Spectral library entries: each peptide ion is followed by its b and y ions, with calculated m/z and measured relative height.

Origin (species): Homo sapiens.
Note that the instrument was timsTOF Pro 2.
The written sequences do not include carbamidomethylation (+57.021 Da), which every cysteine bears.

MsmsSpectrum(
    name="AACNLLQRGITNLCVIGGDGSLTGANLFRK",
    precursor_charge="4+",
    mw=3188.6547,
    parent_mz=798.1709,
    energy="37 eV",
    m_z=[753.4072,696.8651,882.9567,802.9414,656.8431,668.3544,1019.5997,1097.5884,906.5156,530.2391,713.3852,582.3302,748.4464,1198.6361,805.4679,927.9875,403.2376,492.7558,1132.0968,939.4987,549.2979,639.8437,599.8217,996.5202,417.1551,303.2139,303.1122,1047.0441,899.4767,450.2823,563.3664,677.4093,1163.6531,1604.8755,927.4829,1312.6791,1392.7230,793.4005,453.7614,771.3818,1278.6801,643.3232,956.4982,1505.8071,1335.7015,1106.6317,984.5043,1042.5225,1585.7937,1425.7631,1684.8622,842.9347,553.8195],
    ab=[1.000,0.789,0.623,0.601,0.476,0.382,0.336,0.321,0.318,0.296,0.285,0.268,0.258,0.254,0.249,0.232,0.224,0.215,0.211,0.207,0.185,0.181,0.171,0.164,0.160,0.158,0.147,0.147,0.141,0.132,0.122,0.120,0.117,0.114,0.108,0.103,0.103,0.101,0.100,0.097,0.097,0.095,0.087,0.085,0.078,0.071,0.041,0.041,0.041,0.037,0.031,0.017,0.013],
    assignment=["y15++","y14++","y17++","y16++","b12++","y13++","y9","b10","y8","b5","b13++","y11++","y6","b11","y7","b17++","y7++","b9++","y22++","y18++","b10++","y12++","b11++","y19++","b4","y2","b3","y20++","b16++","y3","y4","y5","y11","y16","b8","b12","y14","b14++","y8++","b7","y12","b6","b18++","y15","y13","y10","b9","b20++","b14","b13","b15","b15++","y10++"]
)

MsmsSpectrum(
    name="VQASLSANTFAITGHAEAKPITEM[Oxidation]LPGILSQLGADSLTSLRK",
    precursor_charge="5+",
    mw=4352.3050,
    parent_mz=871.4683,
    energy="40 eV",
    m_z=[1047.5793,580.8353,299.1714,771.3995,1008.5615,386.2034,1073.0829,1488.8380,785.4046,872.4472,1569.8020,228.1343,1160.6633,885.4445,499.2875,586.3195,990.5579,1090.5527,919.5207,1123.6067,688.3806,1228.6750,657.3566,1180.1487,878.5018,949.4919,503.3300,604.3777,717.4617,644.8646,804.4938,1375.7540],
    ab=[1.000,0.825,0.812,0.775,0.775,0.769,0.719,0.656,0.650,0.631,0.612,0.606,0.594,0.581,0.538,0.481,0.450,0.431,0.425,0.413,0.406,0.406,0.400,0.387,0.344,0.337,0.325,0.294,0.256,0.238,0.238,0.056],
    assignment=["y10","y11++","b3","b8","y19++","b4","y20++","y14","b16++","b9","b16","b2","y11","b18++","b5","b6","y9","b11","y8","y21++","y13++","y23++","b7","y22++","y17++","b19++","y4","y5","y6","y12++","y7","y13"]
)

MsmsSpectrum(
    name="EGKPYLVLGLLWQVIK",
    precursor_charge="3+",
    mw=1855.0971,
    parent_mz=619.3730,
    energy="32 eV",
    m_z=[1069.6769,673.4032,787.4349,900.5189,535.3420,260.1969,450.2893,688.3665,956.5928,575.2824,337.2052,393.7473,315.1663,487.3239,786.4872,957.5404,1168.7452,899.5713,1070.6245,1183.7085],
    ab=[1.000,0.941,0.858,0.732,0.678,0.668,0.639,0.610,0.581,0.473,0.434,0.415,0.410,0.395,0.366,0.346,0.268,0.244,0.244,0.141],
    assignment=["y9","y5","b7","b8","y9++","y2","y7++","b6","y8","b5","y5++","y6++","b3","y4","y6","b9","y10","y7","b10","b11"]
)

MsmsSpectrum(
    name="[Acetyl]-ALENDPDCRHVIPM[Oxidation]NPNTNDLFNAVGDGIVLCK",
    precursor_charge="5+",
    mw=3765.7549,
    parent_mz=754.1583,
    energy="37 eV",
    m_z=[861.4499,689.4015,307.1435,420.2275,804.4284,1031.5554,519.2960,1104.5248,1145.5983,960.5183,632.3800],
    ab=[1.000,0.357,0.354,0.326,0.316,0.306,0.303,0.292,0.204,0.170,0.037],
    assignment=["y8","y6","y2","y3","y7","y10","y4","y20++","y11","y9","y5"]
)

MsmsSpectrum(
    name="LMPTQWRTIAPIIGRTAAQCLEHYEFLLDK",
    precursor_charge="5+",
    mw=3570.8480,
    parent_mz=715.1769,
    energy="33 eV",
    m_z=[262.1397,868.9193,532.7742,1133.6010,913.4713,375.2238,764.4189,1026.0044,927.4822,789.9449,571.2908,1193.5837,245.1318,1064.5411,1665.7941],
    ab=[1.000,0.838,0.813,0.758,0.658,0.578,0.571,0.559,0.546,0.541,0.466,0.416,0.286,0.286,0.056],
    assignment=["y2","y14++","y8++","b20++","b7","y3","y6","y17++","y7","b14++","b5","y9","b2","y8","y13"]
)

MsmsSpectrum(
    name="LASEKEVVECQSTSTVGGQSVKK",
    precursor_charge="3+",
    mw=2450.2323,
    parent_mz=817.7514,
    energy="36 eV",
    m_z=[1026.0255,802.4781,703.4097,757.4091,1178.6376,903.5258],
    ab=[1.000,0.989,0.629,0.596,0.506,0.124],
    assignment=["y19++","y8","y7","b7","y12","y9"]
)

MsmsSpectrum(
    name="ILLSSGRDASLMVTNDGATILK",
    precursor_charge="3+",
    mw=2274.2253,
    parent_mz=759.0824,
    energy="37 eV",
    m_z=[932.5048,1025.0359,831.4570,968.4938,717.4141,602.3872,1162.6136,1081.5779,1031.5731,622.8370,1000.5422,1113.6262,1244.6667,474.3286,557.3168,722.8951,500.7747,516.2902,457.2587,466.7560,638.3525,1065.0671,227.1754,373.2809,340.2595,881.4618,421.7402,951.9831,571.3450,1008.5251,842.4730,514.3235,913.5101,260.1969,427.2915,924.9778,672.3712,581.8105,1433.7668,1444.7828,545.3657,865.9407,1275.6978,1362.7297,1343.7351],
    ab=[1.000,0.736,0.600,0.597,0.573,0.465,0.426,0.414,0.407,0.371,0.343,0.308,0.300,0.259,0.230,0.230,0.226,0.220,0.212,0.208,0.203,0.202,0.200,0.198,0.197,0.180,0.177,0.174,0.171,0.164,0.162,0.153,0.153,0.150,0.135,0.114,0.105,0.102,0.097,0.080,0.077,0.077,0.074,0.068,0.042],
    assignment=["y9","y20++","y8","y19++","y7","y6","y11","y21++","y10","b12++","b10","b11","b12","y4","b11++","b14++","b10++","y10++","b9++","y9++","y12++","b21++","b2","y3","b3","y17++","b8++","b19++","b6","b20++","b8","b5","b9","y2","b4","y18++","b13++","y11++","y14","b14","y5","b17++","y12","y13","b13"]
)

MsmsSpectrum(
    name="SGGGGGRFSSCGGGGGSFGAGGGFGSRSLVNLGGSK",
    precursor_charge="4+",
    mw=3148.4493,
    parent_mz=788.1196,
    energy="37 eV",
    m_z=[927.9765,984.9979,648.2627,505.7091,1070.5302,691.7787,746.8970,689.8755,884.4604,461.2718,810.9263,1010.4108,1042.0194,348.1878,718.3862,782.4155,575.3148,956.4872,850.3802,1124.4537,674.3832,1295.5182,787.4672,1067.4324,1181.4752,1138.4860],
    ab=[1.000,0.962,0.947,0.917,0.895,0.880,0.880,0.722,0.714,0.699,0.669,0.624,0.624,0.617,0.594,0.579,0.571,0.526,0.474,0.436,0.391,0.361,0.271,0.263,0.241,0.075],
    assignment=["y20++","y22++","b16++","b11++","y25++","b17++","y16++","y14++","y19++","y5","y18++","b11","y24++","y4","y15++","y17++","y6","y21++","b10","b13","y7","b16","y8","b12","b14","b27++"]
)